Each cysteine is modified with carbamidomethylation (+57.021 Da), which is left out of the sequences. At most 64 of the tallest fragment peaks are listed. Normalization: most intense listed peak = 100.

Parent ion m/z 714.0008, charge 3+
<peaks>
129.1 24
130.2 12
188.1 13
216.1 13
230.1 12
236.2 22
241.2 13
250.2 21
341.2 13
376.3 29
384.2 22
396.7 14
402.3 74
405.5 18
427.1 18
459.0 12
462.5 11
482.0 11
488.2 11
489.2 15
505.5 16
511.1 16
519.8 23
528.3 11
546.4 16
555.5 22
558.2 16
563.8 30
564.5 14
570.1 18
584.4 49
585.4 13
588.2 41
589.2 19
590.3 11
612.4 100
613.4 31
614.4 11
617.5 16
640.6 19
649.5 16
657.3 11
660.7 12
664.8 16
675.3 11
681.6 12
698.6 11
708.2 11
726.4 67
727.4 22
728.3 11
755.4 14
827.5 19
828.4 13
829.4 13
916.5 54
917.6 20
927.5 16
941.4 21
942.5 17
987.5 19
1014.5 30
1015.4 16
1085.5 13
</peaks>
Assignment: RSASPINTNNASGDS[Phospho]PDTKK
Conf.: confident
Mods: phosphorylation on S15; Calculated mass: 2138.9594 Da; Measured neutral mass: 2138.981 Da
Ions assigned:
129.1	y1-H2O or a1
216.1	a2
250.2	b5++
376.3	y3
384.2	b4-H2O
402.3	b4
459.0	y9-H3PO4++
528.3	b10++
563.8	b11++
588.2	y5
589.2	y5 13C
612.4	b6
613.4	b6 13C
657.3	y12++ or y6-H3PO4
681.6	p-H3PO4+++
726.4	b7
727.4	b7 13C
755.4	y6
827.5	b8
828.4	b8 13C
829.4	y8-H3PO4
916.5	y9-H3PO4
917.6	y9-H3PO4 13C
927.5	y8
941.4	b9
987.5	y10-H3PO4
1014.5	y9
1015.4	y9 13C
1085.5	y10

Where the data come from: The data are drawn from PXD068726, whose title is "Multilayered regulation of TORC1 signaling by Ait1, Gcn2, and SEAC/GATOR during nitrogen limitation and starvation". Sample origin: Saccharomyces cerevisiae. The study examines how the TORC1 regulators Ait1, Gcn2 and SEAC/GATOR tune TORC1 signalling in budding yeast as cells shift from glutamine to proline medium and then to complete nitrogen starvation. Phosphoproteomics, with total protein measured from the enrichment flow-through, is compared across mutant strains and nitrogen conditions. Proteins reduced/alkylated (TCEP, iodoacetamide), digested with LysC then trypsin, C18 desalted, phosphopeptides enriched with Ti(IV)-IMAC (flow-through kept for total protein); label-free LC-MS/MS on Orbitrap Fusion Lumos. The protein sample was treated with trypsin for digestion. MS used: Orbitrap Fusion Lumos. Fragments were measured at unit resolution, so match them within 0.5 m/z.